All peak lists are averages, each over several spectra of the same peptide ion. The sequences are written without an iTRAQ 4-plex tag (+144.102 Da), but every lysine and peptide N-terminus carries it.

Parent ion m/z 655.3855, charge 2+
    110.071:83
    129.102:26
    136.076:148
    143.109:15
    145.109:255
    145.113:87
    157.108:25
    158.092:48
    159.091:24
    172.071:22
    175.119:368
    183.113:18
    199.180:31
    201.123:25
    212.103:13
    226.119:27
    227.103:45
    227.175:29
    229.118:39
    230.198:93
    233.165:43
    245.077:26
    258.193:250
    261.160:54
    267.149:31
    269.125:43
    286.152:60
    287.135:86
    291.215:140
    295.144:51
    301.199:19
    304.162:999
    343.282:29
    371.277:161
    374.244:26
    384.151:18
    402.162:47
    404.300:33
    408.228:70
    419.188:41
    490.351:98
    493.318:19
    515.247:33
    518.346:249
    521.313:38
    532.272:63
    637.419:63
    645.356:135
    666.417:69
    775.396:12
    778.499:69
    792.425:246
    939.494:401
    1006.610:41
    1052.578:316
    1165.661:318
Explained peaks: 145.109: cleaved tag; 157.108: y1-H2O; 158.092: y1-NH3; 175.119: y1; 199.180: II-CO internal; 201.123: ID-CO internal; 227.175: II internal; 229.118: ID internal; 230.198: a1; 233.165: IF-CO internal; 245.077: DE internal; 258.193: b1; 261.160: IF internal; 267.149: FF-CO internal; 286.152: y2-H2O; 287.135: y2-NH3; 295.144: FF internal; 304.162: y2; 343.282: a2; 371.277: b2; 374.244: FII internal; 402.162: y3-NH3; 408.228: IFF internal; 419.188: y3; 490.351: a3; 515.247: y4-NH3; 518.346: b3; 521.313: IFFI internal; 532.272: y4; 645.356: y5; 775.396: y6-NH3; 778.499: b5; 792.425: y6; 939.494: y7; 1006.610: b7; 1052.578: y8
Plausible peptides:
  LIFFIIDER, 99%
Modified residues: only the fixed ones; From protein: Bifunctional glucose-6-phosphate 1-dehydrogenase/6-phosphogluconolactonase (GluPho, Q8IKU0); Species: Plasmodium falciparum; Order not fixed by the main ion series: none

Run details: The sample is from Plasmodium falciparum. How were the ions fragmented? By HCD.